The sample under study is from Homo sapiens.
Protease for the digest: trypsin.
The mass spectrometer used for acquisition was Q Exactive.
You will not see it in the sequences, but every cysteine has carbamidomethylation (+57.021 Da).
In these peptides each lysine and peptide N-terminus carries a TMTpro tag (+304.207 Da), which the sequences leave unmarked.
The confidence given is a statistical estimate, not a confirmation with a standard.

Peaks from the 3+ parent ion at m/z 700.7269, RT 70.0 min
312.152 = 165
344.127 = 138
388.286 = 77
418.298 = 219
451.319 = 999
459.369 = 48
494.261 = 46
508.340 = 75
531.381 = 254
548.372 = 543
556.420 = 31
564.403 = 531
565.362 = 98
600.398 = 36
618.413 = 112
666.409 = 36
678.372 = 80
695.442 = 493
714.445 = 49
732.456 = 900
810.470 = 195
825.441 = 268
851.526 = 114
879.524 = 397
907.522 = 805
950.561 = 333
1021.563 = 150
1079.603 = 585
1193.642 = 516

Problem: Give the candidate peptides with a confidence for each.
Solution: ILSNFAENPDMLK (prob. 0.99)

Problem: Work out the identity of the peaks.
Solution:
- int PDM, 344.127
- b_1, 418.298
- y_1, 451.319
- b_2, 531.381
- y_2, 564.403
- b_3-H2O, 600.398
- b_3, 618.413
- y_3, 695.442
- b_4-H2O, 714.445
- b_4, 732.456
- y_4, 810.470
- a_5, 851.526
- b_5, 879.524
- y_5, 907.522
- b_6, 950.561
- y_6, 1021.563
- b_7, 1079.603
- b_8, 1193.642

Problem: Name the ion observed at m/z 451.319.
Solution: m/z 451.319 = y_1; the last residue (K), charge 1+.

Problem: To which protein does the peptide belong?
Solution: Armadillo repeat-containing X-linked protein 2 (ARMCX2, Q7L311), residues 531 to 543.

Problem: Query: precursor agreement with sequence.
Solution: We calculate m/z 700.7267, so the error is +0.3 ppm.

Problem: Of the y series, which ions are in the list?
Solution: y1, y2, y3, y4, y5 and y6.